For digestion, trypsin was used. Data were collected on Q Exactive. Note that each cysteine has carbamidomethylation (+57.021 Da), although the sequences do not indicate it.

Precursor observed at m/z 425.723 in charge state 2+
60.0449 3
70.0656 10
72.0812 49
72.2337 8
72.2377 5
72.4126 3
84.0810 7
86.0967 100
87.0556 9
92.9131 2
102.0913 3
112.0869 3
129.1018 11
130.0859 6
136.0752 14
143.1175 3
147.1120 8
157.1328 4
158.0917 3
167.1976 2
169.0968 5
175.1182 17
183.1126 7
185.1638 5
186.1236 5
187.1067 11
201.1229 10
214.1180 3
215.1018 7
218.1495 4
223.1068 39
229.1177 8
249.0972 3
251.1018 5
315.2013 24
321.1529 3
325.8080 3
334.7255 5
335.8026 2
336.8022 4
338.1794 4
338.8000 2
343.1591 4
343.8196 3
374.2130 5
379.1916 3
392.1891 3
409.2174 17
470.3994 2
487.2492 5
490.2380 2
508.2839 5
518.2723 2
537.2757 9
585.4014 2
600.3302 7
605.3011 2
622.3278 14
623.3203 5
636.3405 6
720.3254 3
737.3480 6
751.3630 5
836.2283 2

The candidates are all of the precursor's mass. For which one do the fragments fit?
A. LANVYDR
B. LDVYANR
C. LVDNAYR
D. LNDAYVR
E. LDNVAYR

The answer is LDNVAYR, option E. Compare the matched b and y ions: 2 for A, 4 for B, 4 for C, 5 for D and 8 for E.

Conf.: confident, 99%
Fragment assignments:
72.0812 → imm(V)
86.0967 → imm(L/I)
87.0556 → imm(N)
112.0869 → imm(R-NH3)
136.0752 → imm(Y)
158.0917 → y_1-NH3
175.1182 → y_1
186.1236 → internal-NV-CO
201.1229 → a_2
214.1180 → internal-NV
229.1177 → b_2
321.1529 → y_2-NH3
338.1794 → y_2
343.1591 → b_3
392.1891 → y_3-NH3
409.2174 → y_3
508.2839 → y_4
605.3011 → y_5-NH3
622.3278 → y_5
720.3254 → y_6-NH3
737.3480 → y_6